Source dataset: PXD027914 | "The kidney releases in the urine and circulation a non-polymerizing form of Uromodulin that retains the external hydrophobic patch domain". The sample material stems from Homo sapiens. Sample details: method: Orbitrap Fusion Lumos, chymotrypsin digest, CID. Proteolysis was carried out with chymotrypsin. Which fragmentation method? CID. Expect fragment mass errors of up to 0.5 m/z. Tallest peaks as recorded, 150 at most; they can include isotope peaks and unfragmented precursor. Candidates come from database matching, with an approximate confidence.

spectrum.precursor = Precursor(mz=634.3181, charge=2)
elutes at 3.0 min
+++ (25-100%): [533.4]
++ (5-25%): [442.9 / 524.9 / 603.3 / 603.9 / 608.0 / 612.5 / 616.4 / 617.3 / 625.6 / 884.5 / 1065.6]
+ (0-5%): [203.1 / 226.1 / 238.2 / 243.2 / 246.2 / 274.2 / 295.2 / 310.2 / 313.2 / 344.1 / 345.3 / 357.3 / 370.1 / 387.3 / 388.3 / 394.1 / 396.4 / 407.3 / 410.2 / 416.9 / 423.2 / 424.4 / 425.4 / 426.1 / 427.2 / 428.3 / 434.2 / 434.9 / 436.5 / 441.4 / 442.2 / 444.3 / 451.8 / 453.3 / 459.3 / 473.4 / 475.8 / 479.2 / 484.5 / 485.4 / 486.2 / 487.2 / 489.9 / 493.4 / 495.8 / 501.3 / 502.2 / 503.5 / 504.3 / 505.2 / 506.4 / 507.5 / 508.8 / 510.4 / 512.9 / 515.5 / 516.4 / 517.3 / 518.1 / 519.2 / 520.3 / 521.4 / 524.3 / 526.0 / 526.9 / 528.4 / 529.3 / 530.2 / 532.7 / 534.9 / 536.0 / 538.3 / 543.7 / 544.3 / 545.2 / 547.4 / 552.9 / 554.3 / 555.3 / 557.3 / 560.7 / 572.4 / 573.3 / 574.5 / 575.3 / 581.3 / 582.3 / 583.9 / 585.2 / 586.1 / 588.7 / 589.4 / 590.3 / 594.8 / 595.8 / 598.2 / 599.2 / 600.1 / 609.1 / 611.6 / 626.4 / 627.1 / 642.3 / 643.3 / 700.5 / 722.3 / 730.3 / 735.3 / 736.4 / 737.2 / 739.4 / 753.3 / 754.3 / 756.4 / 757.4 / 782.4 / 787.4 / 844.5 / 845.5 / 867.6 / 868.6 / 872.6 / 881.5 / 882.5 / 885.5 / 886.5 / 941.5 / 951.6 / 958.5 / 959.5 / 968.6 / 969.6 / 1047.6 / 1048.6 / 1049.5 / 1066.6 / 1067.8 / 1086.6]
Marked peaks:
753.3	y6+
1065.6	y9+ +PSK
533.4	y9++
583.9	y10++ +T
524.3	y9-H2O++
754.3	y6+ M+1
1066.6	y9+ M+1
Proposed peptide: TTPSKQSNNKY
Estimated confidence: 0.99
Elemental formula: C53H86N16O20
Theoretical neutral mass: 1266.6204 Da
Error: +1.0 ppm
Intensity explained: 38%
Bonds covered: 3 of 10
Order not fixed by the main ion series: P3-K5, Q6-Y11